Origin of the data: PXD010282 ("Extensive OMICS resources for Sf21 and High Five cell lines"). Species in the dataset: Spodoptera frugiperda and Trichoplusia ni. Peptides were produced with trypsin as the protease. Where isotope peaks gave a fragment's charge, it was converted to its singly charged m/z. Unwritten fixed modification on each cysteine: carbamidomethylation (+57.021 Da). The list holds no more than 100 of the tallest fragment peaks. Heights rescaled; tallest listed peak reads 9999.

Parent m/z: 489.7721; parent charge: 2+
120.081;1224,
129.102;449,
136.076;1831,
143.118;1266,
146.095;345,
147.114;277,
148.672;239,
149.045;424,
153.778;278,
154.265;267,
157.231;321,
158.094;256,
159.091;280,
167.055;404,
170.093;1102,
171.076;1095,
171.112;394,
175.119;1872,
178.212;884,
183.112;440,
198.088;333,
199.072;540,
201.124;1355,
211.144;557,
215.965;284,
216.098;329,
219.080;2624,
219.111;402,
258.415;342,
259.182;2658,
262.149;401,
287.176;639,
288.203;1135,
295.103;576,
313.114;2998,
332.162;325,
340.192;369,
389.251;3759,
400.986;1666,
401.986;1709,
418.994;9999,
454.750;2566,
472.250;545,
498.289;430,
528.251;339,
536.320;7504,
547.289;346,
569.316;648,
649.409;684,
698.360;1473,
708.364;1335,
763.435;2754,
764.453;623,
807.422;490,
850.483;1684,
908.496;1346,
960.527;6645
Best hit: QSNLFTLR
Assignment confidence: secure, 99%
Modifications: none
Monoisotopic mass: 977.5294 Da
Cleavages seen: 7 of 7
Measured neutral mass: 977.530 Da
Order taken from the database: none
Peaks accounted for:
| m/z | ion |
|---|---|
| 175.12 | y1 |
| 288.20 | y2 |
| 389.25 | y3 |
| 536.32 | y4 |
| 649.41 | y5 |
| 850.48 | y7 |
| 216.10 | b2 |
| 158.09 | y1-NH3 |
| 198.09 | b2-H2O |
| 199.07 | b2-NH3 |
| 313.11 | b3-NH3 |
| 120.08 | imm(F) |